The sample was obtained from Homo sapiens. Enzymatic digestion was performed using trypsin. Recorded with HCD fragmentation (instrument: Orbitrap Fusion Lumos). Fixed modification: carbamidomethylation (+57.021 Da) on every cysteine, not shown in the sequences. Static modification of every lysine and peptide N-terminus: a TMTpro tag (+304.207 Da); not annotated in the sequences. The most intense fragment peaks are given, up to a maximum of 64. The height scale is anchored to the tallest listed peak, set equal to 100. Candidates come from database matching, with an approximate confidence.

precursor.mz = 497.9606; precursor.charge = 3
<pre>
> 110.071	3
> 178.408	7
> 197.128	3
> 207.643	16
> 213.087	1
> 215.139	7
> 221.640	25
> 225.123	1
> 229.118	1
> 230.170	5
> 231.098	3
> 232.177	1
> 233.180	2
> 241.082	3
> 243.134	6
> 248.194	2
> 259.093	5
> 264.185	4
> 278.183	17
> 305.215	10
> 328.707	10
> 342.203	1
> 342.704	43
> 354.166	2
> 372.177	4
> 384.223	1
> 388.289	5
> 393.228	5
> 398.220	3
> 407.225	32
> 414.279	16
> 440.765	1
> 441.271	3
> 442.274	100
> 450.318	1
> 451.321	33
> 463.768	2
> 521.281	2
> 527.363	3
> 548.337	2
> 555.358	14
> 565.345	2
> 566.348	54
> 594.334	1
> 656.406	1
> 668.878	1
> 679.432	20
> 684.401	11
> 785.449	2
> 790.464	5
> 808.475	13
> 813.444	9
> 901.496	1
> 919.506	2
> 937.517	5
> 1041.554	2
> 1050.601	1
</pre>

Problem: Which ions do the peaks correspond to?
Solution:
451.32	y1
566.35	y2
679.43	y3
808.48	y4
937.52	y5
1050.60	y6
442.27	b1
221.64	b1^2+
555.36	b2
278.18	b2^2+
684.40	b3
342.70	b3^2+
813.44	b4
407.23	b4^2+
463.77	b5^2+
1041.55	b6
521.28	b6^2+
548.34	y2-H2O
790.46	y4-H2O
919.51	y5-H2O
398.22	b4-H2O^2+
414.28	a1
527.36	a2
656.41	a3
785.45	a4
215.14	internal LE-CO
225.12	internal LE-H2O
229.12	internal LD
231.10	internal EE-CO
241.08	internal EE-H2O
243.13	internal LE
259.09	internal EE
354.17	internal LEE-H2O
372.18	internal LEE
110.07	Imm-H
305.22	whole tag

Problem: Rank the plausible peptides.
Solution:
#1 HLEELDK, confident

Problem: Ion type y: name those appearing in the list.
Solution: y1, y2, y3, y4, y5 and y6.

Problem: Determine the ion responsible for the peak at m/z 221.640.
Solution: m/z 221.640 is b1^2+: the first residue (H), charge 2+.

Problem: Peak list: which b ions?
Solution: b1, b2, b3, b4, b5 and b6.

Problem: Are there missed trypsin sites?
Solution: None.